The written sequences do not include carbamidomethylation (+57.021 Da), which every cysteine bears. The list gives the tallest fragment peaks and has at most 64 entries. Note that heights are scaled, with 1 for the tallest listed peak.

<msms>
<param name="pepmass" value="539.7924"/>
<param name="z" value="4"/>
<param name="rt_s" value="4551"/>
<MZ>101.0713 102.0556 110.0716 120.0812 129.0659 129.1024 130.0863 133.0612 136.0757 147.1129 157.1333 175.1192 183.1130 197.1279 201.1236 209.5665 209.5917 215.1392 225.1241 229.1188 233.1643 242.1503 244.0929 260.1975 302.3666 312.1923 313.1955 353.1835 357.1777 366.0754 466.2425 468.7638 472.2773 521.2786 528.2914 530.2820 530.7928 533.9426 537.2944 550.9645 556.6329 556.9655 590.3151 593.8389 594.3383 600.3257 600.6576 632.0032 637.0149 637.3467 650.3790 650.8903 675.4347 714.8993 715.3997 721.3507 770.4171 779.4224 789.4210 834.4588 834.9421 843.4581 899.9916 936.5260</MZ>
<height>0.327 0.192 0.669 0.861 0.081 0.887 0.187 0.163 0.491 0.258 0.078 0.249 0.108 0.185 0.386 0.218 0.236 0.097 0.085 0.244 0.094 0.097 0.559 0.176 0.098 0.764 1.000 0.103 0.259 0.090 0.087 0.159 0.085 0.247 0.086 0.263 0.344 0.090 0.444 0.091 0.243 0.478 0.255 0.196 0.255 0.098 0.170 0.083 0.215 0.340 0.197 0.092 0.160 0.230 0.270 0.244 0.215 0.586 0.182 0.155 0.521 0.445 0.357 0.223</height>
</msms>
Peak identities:
101.0713 imm. Q
102.0556 imm. E
110.0716 imm. H
136.0757 imm. Y
175.1192 y1
201.1236 a2
229.1188 b2
357.1777 b3
466.2425 y3
468.7638 y7 2+
528.2914 y8-H2O 2+
537.2944 y8 2+
593.8389 y9 2+
594.3383 y4
600.3257 y14 3+
600.6576 y14 3+ isotope
650.3790 y10 2+
714.8993 y11 2+
715.3997 y11 2+ isotope
770.4171 y12-H2O 2+
779.4224 y12 2+
834.4588 y13-H2O 2+
834.9421 y13-NH3 2+
843.4581 y13 2+
899.9916 y14 2+
936.5260 y7
Sequences that fit: {"IDQLQEELLHTQLKYQR via the M+1 peak": 0.90}
PTMs: none
Calculated monoisotopic mass: 2154.1433 Da
Bonds covered: 12 of 16
Residues the ladder does not order: I1-D2, T11-L13, Y15-Q16

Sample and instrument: The sample derives from Homo sapiens. Conditions of this sample: material: cultured breast cancer cells; fraction: 01. The proteins underwent trypsin digestion. Fragmentation method: HCD.